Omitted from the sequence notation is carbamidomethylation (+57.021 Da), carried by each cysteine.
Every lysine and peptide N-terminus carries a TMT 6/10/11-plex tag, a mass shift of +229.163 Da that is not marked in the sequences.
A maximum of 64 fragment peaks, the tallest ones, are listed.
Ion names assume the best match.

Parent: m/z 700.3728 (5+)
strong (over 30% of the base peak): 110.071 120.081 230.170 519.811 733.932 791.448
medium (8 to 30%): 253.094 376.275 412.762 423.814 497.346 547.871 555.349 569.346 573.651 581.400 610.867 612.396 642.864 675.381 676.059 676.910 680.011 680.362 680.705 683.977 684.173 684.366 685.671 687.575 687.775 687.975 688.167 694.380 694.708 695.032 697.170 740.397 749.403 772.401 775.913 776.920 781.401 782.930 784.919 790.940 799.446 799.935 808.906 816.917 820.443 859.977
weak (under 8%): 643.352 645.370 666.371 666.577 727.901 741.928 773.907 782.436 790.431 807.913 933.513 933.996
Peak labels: immonium H 110.071, y9^2 791.448, immonium F 120.081, b7^2 519.811, y8^2 733.932, whole tag 230.170, y1 376.275, b8^2 569.346, y6^2 612.396, y5^2 547.871, y10^2 859.977, y10^3 573.651, y7^2 676.910, y9-NH3^2 782.930, internal HD 253.094, y4^2 497.346, b12^2 816.917, b11-H2O^2 772.401, b3-NH3 581.400, y3^2 423.814, b5^2 412.762, b11^2 781.401, y11^2 933.513, y9-H2O^2 782.436, b12-H2O^2 807.913
Peptide candidates:
#1 LVRPEVDVM(+31.99)CTAFHDNEETFLKK, probability 85%
#2 none of these, probability 15%
Formula: C146[13C]12H252N35[15N]3O46S2; Theoretical neutral mass: 3496.8303 Da; Precursor mass error: -0.8 ppm; Bonds covered: 14 of 22; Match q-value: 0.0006; Protein match: Albumin (ALB, P02768); Location: 139-161; Species: Homo sapiens; Observed mass: 3496.828 Da; Order not shown by the fragments: L1-E5, V6-D7, M9-T11, L21-K22

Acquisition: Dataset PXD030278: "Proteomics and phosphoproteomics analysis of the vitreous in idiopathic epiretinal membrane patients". The origin of the sample is Homo sapiens. The sample: material: vitreous humor. Enzyme used for proteolysis: trypsin. Fragmentation: HCD; instrument: Orbitrap Exploris 480.